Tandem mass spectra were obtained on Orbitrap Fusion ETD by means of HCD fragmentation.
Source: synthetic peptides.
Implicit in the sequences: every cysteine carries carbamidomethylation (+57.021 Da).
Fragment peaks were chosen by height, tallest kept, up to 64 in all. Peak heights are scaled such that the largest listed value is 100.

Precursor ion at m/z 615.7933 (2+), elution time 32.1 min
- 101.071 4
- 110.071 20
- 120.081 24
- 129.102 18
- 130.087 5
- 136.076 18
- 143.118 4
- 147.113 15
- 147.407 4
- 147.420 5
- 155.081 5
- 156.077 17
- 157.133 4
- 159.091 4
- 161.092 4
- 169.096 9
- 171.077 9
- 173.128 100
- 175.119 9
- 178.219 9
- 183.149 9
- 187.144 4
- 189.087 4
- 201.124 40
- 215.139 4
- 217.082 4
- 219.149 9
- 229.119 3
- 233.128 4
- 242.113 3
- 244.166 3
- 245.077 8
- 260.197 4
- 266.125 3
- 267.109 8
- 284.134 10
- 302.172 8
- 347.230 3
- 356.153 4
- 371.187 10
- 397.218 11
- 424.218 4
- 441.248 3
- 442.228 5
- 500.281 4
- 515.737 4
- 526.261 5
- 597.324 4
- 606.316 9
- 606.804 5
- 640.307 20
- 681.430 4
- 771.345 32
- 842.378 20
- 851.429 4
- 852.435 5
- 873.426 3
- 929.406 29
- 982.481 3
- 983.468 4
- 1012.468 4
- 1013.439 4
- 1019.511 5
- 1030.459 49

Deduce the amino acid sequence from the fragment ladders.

Precursor m/z 615.7933, charge 2+, neutral mass 1229.572 Da.

y series, C-terminal residue first, counted from water plus a proton (19.018):
y1 156.077: +137.059 = H
y2 284.134: +128.057 = Q
y3 397.218: +113.084 = L/I
y4 526.261: +129.043 = E
y5 640.307: +114.046 = N
y6 771.345: +131.038 = M
y7 842.378: +71.033 = A
y8 929.406: +87.028 = S
y9 1030.459: +101.053 = T
From the last y ion to the whole peptide (MH+): 200.12 = possibly L/I + S, or T + V (order not shown)

Start at 1.007 (a proton) and follow the b series from the N-terminus:
b2 201.124: +200.117 = possibly L/I + S, or T + V (order not shown)
b3 302.172: +101.048 = T

Sequence with mass gaps: [gap 200.117]TSAMNELQH. I and L are not distinguished.

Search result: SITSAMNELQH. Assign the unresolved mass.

200.117 Da is SI, whose residues add up to 200.116.
The whole peptide comes to 1229.571 Da, against 1229.572 measured.

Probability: 0.99
Ions assigned: 156.077 y1+; 284.134 y2+; 397.218 y3+; 526.261 y4+; 640.307 y5+; 771.345 y6+; 842.378 y7+; 929.406 y8+; 1030.459 y9+; 515.737 y9++; 201.124 b2+; 302.172 b3+; 266.125 y2-H2O+; 267.109 y2-NH3+; 1012.468 y9-H2O+; 1013.439 y9-NH3+; 371.187 b4-H2O+; 442.228 b5-H2O+; 173.128 a2+; 161.092 int TS-CO; 171.077 int TS-H2O; 187.144 int IT-CO; 189.087 int TS; 215.139 int IT; 101.071 immonium Q; 110.071 immonium H